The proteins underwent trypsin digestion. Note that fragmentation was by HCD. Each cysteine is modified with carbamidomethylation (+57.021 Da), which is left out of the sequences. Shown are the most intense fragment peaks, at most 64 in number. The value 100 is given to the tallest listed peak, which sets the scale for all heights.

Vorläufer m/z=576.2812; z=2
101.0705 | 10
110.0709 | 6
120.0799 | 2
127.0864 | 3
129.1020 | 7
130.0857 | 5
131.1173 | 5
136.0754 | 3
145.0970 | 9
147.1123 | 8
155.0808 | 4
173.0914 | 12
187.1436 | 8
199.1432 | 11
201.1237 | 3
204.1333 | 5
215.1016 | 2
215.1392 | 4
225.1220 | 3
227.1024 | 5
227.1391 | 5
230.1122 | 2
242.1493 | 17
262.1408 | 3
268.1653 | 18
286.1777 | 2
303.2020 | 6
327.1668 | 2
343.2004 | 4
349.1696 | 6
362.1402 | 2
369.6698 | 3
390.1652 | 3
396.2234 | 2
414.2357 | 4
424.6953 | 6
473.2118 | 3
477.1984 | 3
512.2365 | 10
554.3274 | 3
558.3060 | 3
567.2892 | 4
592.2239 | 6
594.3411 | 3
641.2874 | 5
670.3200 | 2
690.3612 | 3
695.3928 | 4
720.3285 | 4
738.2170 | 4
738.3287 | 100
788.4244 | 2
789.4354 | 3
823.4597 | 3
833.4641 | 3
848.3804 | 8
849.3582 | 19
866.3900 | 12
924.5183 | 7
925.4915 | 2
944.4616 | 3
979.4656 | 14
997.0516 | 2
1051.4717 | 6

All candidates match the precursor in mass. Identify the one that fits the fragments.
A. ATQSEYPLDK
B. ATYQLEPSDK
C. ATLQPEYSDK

C

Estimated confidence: almost certain
Peaks accounted for: 147.1123 y1 +K | 262.1408 y2 +D | 349.1696 y3 +S | 512.2365 y4 +Y | 641.2874 y5 +E | 738.3287 y6 +P | 369.6698 y6++ | 866.3900 y7 +Q | 979.4656 y8 +L | 173.0914 b2 +AT | 286.1777 b3 +L | 414.2357 b4 +Q | 129.1020 y1-H2O | 130.0857 y1-NH3 | 720.3285 y6-H2O | 848.3804 y7-H2O | 849.3582 y7-NH3 | 424.6953 y7-H2O++ | 155.0808 b2-H2O | 268.1653 b3-H2O | 396.2234 b4-H2O | 145.0970 a2 | 187.1436 TL-CO internal | 215.1392 TL internal | 227.1024 PE internal | 242.1493 LQ internal | 343.2004 TLQ internal | 390.1652 PEY internal | 477.1984 PEYS internal | 592.2239 PEYSD internal | 101.0705 immonium Q | 136.0754 immonium Y